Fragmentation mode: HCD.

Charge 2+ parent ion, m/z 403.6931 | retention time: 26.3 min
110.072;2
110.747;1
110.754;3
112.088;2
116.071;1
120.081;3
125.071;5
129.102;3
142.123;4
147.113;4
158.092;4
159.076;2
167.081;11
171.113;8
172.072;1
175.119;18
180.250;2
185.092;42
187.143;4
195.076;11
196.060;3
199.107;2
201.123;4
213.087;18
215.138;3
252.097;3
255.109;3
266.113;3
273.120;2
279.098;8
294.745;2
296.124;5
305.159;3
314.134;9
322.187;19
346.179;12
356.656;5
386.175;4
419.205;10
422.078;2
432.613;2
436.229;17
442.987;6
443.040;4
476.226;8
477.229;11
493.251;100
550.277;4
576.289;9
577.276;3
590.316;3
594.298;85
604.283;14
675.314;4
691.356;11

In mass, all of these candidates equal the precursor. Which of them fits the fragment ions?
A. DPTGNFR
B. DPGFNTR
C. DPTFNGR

The peptide is DPTGNFR (A).

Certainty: very high, 99%
Marked peaks: 175.119 [y1]; 322.187 [y2]; 436.229 [y3]; 493.251 [y4]; 594.298 [y5]; 691.356 [y6]; 346.179 [y6++]; 213.087 [b2]; 314.134 [b3]; 158.092 [y1-NH3]; 305.159 [y2-NH3]; 419.205 [y3-NH3]; 476.226 [y4-NH3]; 576.289 [y5-H2O]; 577.276 [y5-NH3]; 195.076 [b2-H2O]; 296.124 [b3-H2O]; 185.092 [a2]; 159.076 [internal TG]; 171.113 [internal PT-CO]; 172.072 [internal GN]; 199.107 [internal PT]; 255.109 [internal TGN-H2O]; 273.120 [internal TGN]; 112.088 [immonium R-NH3]; 120.081 [immonium F]